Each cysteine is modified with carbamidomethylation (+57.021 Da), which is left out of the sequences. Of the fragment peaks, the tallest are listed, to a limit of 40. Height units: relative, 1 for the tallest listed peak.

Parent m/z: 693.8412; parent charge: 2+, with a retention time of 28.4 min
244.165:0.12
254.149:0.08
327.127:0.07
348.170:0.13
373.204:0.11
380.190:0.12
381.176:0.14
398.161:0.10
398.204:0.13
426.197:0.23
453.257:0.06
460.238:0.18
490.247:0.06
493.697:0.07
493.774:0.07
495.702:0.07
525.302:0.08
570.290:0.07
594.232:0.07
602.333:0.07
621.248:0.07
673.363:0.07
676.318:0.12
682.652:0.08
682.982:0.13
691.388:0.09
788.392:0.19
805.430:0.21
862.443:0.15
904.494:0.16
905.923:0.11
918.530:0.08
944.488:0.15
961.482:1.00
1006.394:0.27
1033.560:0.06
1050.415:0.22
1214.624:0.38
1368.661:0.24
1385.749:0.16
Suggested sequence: DGPGVTALTDSPEK, probability 0.90
Modifications: none | Theoretical neutral mass: 1385.6674 Da | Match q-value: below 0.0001 | Protein: 2-dehydro-3-deoxygalactonokinase (CCNA_00826, A0A0H3C6M3) | Taxon: Caulobacter vibrioides | Measured neutral mass: 1385.668 Da
Ions assigned:
244.165:0.12 <?>
254.149:0.08 <internal PGV>
327.127:0.07 <b4+>
348.170:0.13 <?>
373.204:0.11 <y3+>
380.190:0.12 <?>
381.176:0.14 <?>
398.161:0.10 <?>
398.204:0.13 <a5+>
426.197:0.23 <b5+>
453.257:0.06 <?>
460.238:0.18 <y4+>
490.247:0.06 <?>
493.697:0.07 <?>
493.774:0.07 <?>
495.702:0.07 <?>
525.302:0.08 <?>
570.290:0.07 <?>
594.232:0.07 <?>
602.333:0.07 <?>
621.248:0.07 <?>
673.363:0.07 <?>
676.318:0.12 <y6+>
682.652:0.08 <?>
682.982:0.13 <?>
691.388:0.09 <?>
788.392:0.19 <?>
805.430:0.21 <?>
862.443:0.15 <?>
904.494:0.16 <?>
905.923:0.11 <?>
918.530:0.08 <?>
944.488:0.15 <?>
961.482:1.00 <y9+>
1006.394:0.27 <?>
1033.560:0.06 <?>
1050.415:0.22 <?>
1214.624:0.38 <y12+>
1368.661:0.24 <?>
1385.749:0.16 <?>

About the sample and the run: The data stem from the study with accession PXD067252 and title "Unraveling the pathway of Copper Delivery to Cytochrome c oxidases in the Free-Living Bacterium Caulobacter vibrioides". The analysed material came from Caulobacter vibrioides NA1000. Conditions of this sample: strain: NA1000; material: whole cells. enzyme=trypsin. These spectra were measured on timsTOF Pro.